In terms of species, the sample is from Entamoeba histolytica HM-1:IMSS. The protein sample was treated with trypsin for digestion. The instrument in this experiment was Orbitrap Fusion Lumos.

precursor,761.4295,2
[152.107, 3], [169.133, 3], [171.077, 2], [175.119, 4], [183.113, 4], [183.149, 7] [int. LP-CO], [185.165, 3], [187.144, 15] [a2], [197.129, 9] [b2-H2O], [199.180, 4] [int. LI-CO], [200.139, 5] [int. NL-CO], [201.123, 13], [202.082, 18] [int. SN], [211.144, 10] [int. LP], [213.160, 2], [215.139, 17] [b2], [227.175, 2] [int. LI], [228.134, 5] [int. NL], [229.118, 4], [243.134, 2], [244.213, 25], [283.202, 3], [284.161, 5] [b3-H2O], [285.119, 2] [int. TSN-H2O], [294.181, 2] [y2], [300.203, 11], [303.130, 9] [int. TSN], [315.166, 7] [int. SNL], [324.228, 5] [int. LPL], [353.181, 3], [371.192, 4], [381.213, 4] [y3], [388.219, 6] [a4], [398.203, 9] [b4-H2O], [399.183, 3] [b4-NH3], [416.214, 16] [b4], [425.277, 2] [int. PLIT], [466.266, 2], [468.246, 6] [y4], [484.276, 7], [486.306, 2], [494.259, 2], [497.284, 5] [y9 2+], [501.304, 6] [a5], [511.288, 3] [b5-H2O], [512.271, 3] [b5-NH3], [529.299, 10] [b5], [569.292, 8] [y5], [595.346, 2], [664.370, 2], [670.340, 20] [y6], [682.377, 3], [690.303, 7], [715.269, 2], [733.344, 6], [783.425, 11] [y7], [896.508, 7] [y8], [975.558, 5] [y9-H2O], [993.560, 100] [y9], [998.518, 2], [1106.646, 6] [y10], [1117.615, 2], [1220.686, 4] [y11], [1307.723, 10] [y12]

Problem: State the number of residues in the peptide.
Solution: 14 residues in total.

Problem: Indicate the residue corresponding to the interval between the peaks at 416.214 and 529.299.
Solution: Difference 113.085, in line with leucine or isoleucine (L/I) (residue mass 113.084).

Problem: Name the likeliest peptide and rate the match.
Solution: LTSNLPLITTSSFK
Probability correct: 0.99

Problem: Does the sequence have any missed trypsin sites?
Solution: No missed sites.